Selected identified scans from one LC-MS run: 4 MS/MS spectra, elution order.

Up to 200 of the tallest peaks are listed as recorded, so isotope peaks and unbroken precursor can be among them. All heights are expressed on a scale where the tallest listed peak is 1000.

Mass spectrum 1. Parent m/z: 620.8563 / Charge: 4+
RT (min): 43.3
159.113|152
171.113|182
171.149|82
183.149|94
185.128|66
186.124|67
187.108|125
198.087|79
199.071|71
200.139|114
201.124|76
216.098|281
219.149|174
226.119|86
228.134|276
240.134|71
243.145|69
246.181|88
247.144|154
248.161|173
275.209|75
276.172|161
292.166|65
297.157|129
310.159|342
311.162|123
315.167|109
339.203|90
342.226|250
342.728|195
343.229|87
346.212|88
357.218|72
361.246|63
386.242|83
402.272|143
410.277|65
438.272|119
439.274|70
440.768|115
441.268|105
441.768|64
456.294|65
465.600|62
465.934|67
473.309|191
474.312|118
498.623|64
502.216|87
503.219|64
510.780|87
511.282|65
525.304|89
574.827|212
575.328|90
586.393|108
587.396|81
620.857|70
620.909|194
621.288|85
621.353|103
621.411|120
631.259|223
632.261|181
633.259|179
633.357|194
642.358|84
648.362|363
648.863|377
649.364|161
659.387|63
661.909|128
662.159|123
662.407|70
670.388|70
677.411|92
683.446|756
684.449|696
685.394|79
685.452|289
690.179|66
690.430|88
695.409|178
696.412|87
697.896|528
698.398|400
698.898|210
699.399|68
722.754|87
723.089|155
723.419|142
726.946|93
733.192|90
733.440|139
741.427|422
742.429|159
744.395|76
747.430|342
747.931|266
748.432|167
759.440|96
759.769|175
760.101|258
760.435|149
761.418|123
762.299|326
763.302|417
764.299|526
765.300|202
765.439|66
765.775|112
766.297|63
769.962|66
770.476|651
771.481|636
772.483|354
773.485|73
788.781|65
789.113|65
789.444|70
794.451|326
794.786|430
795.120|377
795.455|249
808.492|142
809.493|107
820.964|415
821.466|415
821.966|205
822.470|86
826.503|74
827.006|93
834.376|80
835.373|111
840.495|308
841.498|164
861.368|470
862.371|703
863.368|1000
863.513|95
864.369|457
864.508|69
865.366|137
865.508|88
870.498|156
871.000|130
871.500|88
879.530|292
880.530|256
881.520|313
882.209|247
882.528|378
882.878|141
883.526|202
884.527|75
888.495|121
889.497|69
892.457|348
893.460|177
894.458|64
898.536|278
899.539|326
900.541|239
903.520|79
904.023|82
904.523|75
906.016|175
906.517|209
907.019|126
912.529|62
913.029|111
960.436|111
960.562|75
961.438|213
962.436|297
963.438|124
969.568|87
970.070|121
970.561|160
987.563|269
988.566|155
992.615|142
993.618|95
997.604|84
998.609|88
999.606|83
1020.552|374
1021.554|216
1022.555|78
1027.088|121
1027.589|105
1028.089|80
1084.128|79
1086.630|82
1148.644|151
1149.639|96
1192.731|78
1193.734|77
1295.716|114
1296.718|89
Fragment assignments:
248.161	y2 +TK
361.246	y3 +L
633.357	y6 +GSQ
761.418	y7 +Q
892.457	y8 +M
1020.552	y9 +K
510.780	y9++
1148.644	y10 +K
574.827	y10++
1295.716	y11 +F
648.362	y11++
697.896	y12++ +V
465.600	y12+++
747.430	y13++ +V
498.623	y13+++
820.964	y14++ +F
870.498	y15++ +V
906.016	y16++ +A
970.070	y17++ +K
1027.088	y18++ +N
722.754	y19+++ +I
765.439	y20+++ +Q
794.451	y21+++ +S
187.108	b2 +VS
315.167	b3 +Q
670.388	b6 +INK
741.427	b7 +A
840.495	b8 +V
987.563	b9 +F
1086.630	b10 +V
744.395	y7-NH3
297.157	b3-H2O
159.113	a2
620.857	parent++++
346.212	internal VFV
474.312	internal VVFK
465.934	y12+++ iso1
511.282	y9++ iso1
575.328	y10++ iso1
648.863	y11++ iso1
649.364	y11++ iso2
698.398	y12++ iso1
698.898	y12++ iso2
699.399	y12++ iso3
723.089	y19+++ iso1
723.419	y19+++ iso2
742.429	b7 iso1
747.931	y13++ iso1
748.432	y13++ iso2
765.775	y20+++ iso1
794.786	y21+++ iso1
795.120	y21+++ iso2
795.455	y21+++ iso3
821.466	y14++ iso1
821.966	y14++ iso2
822.470	y14++ iso3
841.498	b8 iso1
871.000	y15++ iso1
871.500	y15++ iso2
893.460	y8 iso1
894.458	y8 iso2
906.517	y16++ iso1
907.019	y16++ iso2
988.566	b9 iso1
1021.554	y9 iso1
1022.555	y9 iso2
1027.589	y18++ iso1
1028.089	y18++ iso2
1149.639	y10 iso1
1296.718	y11 iso1
Peptide call: VSQINKAVFVVFKKMQGSQLTK
Assignment confidence: 0.99
Calculated mass: 2479.3985 Da

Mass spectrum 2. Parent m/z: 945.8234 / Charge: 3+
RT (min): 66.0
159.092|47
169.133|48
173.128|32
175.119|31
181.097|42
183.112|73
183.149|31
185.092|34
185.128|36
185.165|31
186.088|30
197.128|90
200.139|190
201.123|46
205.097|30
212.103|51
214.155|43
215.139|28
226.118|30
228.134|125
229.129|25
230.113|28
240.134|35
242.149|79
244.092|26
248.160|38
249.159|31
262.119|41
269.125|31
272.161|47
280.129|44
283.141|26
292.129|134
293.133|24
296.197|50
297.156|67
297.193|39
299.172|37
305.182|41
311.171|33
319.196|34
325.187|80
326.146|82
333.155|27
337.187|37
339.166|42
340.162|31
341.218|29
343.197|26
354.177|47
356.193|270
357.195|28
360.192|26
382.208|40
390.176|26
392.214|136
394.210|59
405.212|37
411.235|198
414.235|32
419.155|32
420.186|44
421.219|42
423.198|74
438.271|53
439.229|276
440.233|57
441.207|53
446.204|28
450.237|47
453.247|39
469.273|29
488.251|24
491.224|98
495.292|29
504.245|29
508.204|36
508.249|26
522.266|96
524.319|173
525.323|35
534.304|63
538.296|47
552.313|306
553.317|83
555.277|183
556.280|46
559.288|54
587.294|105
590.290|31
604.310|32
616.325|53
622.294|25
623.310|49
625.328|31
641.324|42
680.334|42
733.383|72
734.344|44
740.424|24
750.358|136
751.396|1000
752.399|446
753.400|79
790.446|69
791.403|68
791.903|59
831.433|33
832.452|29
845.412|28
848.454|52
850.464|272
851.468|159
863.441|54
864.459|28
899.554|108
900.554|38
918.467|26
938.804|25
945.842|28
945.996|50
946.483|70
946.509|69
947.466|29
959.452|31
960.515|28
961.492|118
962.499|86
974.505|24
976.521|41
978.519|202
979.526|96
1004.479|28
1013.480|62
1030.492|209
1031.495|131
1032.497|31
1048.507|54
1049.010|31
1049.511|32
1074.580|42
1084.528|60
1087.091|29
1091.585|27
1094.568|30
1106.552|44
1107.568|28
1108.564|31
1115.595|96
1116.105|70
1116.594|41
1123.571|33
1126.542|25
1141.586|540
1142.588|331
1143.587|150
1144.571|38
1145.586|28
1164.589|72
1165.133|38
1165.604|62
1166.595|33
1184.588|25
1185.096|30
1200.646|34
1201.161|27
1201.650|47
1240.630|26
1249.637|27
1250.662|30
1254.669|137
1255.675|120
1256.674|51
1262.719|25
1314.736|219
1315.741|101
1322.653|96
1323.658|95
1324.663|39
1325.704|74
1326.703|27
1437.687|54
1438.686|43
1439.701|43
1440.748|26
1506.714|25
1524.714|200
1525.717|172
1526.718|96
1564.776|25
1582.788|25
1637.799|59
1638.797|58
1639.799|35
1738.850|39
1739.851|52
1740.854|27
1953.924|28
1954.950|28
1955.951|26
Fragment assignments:
248.160	y2 +TK
319.196	y3 +A
450.237	y4 +M
587.294	y5 +H
750.358	y6 +Y
863.441	y7 +I
976.521	y8 +L
1164.589	y10 +GM
1322.653	y12 +GT
1437.687	y13 +D
1524.714	y14 +S
1637.799	y15 +L
1738.850	y16 +T
1953.924	y19 +GSA
1048.507	y21++ +AA
1240.630	y25++
228.134	b2 +NL
356.193	b3 +Q
469.273	b4 +L
740.424	b7 +SLA
1506.714	y14-H2O
1004.479	y20-NH3++
339.166	b3-NH3
538.296	b5-H2O
1184.588	b24-H2O++
200.139	a2
357.195	b3 iso1
1049.010	y21++ iso1
1049.511	y21++ iso2
1185.096	b24-H2O++ iso1
1323.658	y12 iso1
1324.663	y12 iso2
1438.686	y13 iso1
1439.701	y13 iso2
1525.717	y14 iso1
1526.718	y14 iso2
1638.797	y15 iso1
1639.799	y15 iso2
1739.851	y16 iso1
1740.854	y16 iso2
Peptide call: NLQLSLAAAGSATLSDGTGMLIYHMATK
Assignment confidence: 0.90
Calculated mass: 2834.4307 Da; Species: Drosophila melanogaster

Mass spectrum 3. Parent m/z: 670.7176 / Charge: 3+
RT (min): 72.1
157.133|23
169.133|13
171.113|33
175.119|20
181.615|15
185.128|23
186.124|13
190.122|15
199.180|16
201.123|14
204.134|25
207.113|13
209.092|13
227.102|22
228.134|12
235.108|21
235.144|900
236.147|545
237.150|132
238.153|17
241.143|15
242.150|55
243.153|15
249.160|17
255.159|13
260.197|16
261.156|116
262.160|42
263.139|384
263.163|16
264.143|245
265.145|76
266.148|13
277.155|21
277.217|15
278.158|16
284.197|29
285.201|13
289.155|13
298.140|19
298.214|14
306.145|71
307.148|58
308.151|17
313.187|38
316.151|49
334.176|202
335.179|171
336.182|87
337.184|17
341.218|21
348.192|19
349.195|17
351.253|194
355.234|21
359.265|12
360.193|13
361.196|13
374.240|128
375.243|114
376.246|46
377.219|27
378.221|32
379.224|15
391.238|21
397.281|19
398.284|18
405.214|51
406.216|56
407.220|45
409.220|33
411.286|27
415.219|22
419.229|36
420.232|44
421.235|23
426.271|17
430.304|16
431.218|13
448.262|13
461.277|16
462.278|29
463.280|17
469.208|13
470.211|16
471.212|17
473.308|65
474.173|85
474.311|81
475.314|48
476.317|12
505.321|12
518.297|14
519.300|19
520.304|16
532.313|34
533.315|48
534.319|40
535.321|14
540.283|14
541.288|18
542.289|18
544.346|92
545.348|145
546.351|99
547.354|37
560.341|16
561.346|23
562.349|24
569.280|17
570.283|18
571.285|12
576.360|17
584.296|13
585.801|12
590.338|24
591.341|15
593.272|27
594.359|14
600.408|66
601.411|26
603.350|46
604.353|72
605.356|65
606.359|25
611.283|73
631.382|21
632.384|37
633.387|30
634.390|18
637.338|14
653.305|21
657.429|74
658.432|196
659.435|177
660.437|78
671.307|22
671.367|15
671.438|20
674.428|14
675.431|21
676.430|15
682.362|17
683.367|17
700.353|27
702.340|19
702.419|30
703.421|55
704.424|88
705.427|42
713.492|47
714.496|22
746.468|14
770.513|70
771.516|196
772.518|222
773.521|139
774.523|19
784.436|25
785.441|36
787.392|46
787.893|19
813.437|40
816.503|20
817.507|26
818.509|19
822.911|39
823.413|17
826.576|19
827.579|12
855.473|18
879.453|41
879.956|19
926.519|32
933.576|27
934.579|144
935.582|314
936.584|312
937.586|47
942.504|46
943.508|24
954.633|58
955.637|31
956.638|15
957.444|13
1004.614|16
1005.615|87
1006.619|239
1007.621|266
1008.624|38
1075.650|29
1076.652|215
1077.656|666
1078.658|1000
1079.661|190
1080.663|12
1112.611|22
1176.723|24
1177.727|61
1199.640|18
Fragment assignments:
260.197	y2 +LK
359.265	y3 +V
430.304	y4 +A
600.408	y6 +GL
713.492	y7 +I
826.576	y8 +L
954.633	y10 +GA
185.128	b2 +AL
313.187	b3 +Q
426.271	b4 +L
957.444	b8
784.436	y15-NH3++
157.133	a2
601.411	y6 iso1
714.496	y7 iso1
827.579	y8 iso1
955.637	y10 iso1
956.638	y10 iso2
Peptide call: ALQLDQQC[Carbamidomethyl]VGALIGLAVLK
Assignment confidence: 0.90
Calculated mass: 2009.1343 Da; Species: Drosophila melanogaster

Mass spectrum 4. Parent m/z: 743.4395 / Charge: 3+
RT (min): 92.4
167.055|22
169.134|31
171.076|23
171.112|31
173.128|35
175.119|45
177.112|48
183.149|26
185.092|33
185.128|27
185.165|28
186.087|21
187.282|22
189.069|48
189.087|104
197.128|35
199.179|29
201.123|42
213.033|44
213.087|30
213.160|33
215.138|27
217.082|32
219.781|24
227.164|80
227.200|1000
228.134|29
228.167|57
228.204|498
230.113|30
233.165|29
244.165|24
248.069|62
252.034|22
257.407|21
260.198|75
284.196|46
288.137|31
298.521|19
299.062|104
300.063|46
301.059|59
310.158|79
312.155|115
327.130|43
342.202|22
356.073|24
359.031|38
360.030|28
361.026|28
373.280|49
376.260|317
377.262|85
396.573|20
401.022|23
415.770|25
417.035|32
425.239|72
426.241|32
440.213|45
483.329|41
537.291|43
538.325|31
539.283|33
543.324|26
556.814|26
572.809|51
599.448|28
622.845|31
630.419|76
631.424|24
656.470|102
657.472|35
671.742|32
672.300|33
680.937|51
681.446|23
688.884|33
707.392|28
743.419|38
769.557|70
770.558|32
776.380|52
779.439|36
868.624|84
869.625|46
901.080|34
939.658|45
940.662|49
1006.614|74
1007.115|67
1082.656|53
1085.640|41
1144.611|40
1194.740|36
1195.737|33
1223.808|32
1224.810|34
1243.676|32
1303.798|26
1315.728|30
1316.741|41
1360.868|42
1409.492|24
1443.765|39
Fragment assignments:
260.198	y2 +LK
373.280	y3 +L
599.448	y5 +LL
656.470	y6 +G
769.557	y7 +L
868.624	y8 +V
939.658	y9 +A
1223.808	y12 +GNL
1360.868	y13 +H
680.937	y13++
1006.614	y19++
217.082	b2 +DT
189.087	a2
657.472	y6 iso1
770.558	y7 iso1
869.625	y8 iso1
940.662	y9 iso1
1007.115	y19++ iso1
1224.810	y12 iso1
Peptide call: DTPDNLVIHGNLAVLGLLLLK
Assignment confidence: 0.99
Calculated mass: 2227.2940 Da

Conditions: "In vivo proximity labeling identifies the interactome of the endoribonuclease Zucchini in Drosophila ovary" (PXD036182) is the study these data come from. organism=Drosophila melanogaster. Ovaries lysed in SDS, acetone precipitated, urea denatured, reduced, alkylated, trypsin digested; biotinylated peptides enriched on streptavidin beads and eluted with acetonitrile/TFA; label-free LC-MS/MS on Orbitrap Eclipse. Recorded for this sample: material: ovary; genotype: transgenic Zucchini-TurboID; treatment: bait: Zucchini-TurboID; extract: streptavidin-enriched biotinylated peptides. Proteins were cut into peptides with trypsin. Instrument: Orbitrap Eclipse; fragmentation: HCD.